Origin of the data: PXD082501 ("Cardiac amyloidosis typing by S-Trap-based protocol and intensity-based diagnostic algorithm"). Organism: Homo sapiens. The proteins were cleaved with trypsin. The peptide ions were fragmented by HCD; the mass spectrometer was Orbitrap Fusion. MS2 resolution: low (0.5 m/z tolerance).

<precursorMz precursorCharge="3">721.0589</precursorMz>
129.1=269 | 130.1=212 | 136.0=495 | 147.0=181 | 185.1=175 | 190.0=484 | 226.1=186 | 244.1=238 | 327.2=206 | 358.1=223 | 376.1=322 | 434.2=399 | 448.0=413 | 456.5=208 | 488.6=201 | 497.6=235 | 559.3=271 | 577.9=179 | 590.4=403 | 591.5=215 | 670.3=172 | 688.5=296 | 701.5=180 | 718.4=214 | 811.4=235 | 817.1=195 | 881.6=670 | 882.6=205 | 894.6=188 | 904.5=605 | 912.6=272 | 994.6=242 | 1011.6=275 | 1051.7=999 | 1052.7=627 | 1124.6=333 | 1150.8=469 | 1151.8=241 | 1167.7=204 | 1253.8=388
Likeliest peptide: NKDPLNETVVGLYQK(+27.99)SSLK (confidence 90%)
Chemical formula: C95H157N25O32; Mass error: +5.7 ppm; Share of listed intensity explained: 54%; Cleavages seen: 10 of 18; Order taken from the database: N1-D3, P4-E7, S16-K19
Peak annotations: y4 (434.2) | y5 (590.4) | y6 (718.4) | y7 (881.6) | y8 (994.6) | y9 (1051.7) | y10 (1150.8) | b3 (358.1) | b7 (811.4) | b8 (912.6) | b9 (1011.6) | b11 (1167.7) | y1-18 (129.1) | y6-17 (701.5) | b2-17 (226.1) | imm. Y (136.0) | y7 isotope (882.6) | y9 isotope (1052.7) | y10 isotope (1151.8)